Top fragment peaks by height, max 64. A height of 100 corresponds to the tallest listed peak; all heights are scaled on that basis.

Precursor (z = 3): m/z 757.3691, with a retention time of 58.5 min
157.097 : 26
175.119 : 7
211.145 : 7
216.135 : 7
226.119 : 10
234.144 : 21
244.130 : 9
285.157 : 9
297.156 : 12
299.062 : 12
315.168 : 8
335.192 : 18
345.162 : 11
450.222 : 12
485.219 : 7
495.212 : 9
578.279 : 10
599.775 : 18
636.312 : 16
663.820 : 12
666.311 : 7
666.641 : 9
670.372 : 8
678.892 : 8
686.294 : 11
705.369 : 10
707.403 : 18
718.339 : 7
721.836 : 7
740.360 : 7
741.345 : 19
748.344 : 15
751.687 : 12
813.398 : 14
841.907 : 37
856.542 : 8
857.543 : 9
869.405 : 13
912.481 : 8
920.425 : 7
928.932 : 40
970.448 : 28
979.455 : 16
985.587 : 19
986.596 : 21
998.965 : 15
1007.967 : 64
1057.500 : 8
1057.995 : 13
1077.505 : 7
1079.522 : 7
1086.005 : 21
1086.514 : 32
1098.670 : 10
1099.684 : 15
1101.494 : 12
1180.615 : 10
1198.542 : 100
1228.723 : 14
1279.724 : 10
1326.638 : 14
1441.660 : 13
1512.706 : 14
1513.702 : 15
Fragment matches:
y2+ 234.14
y3+ 335.19
y4+ 450.22
y5+ 578.28
y6+ 741.35
y7+ 869.41
y8+ 970.45
y9+ 1101.49
y10+ 1198.54
y10++ 599.78
y11+ 1326.64
y11++ 663.82
y12+ 1441.66
y13+ 1512.71
y14++ 813.40
y15++ 841.91
y16++ 928.93
y17++ 979.46
y18++ 1007.97
y19++ 1057.50
y20++ 1086.01
b2+ 157.10
y2-H2O+ 216.14
y13-NH3++ 748.34
y16-NH3++ 920.43
y18-H2O++ 998.97
y20-NH3++ 1077.51
precursor-NH3+++ 751.69
int(DK) 244.13
int(ADK) 315.17
int(C[+71.0371]GI) 345.16
y19++ isotope 1058.00
y20++ isotope 1086.51
y13+ isotope 1513.70
Top candidate: VGVGTC[+71.0371]GIADKPMTQYQDTSK
Match probability: 90%
Chemical formula: C95H156N26O34S2
Theoretical neutral mass: 2269.0719 Da
Precursor mass error: +6.0 ppm
Intensity explained: 69%
Species: Homo sapiens

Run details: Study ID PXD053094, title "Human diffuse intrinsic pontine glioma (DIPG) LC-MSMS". Organism of origin: Homo sapiens. Digestion was done with trypsin. The spectra come from Q Exactive HF, and fragmentation was by HCD.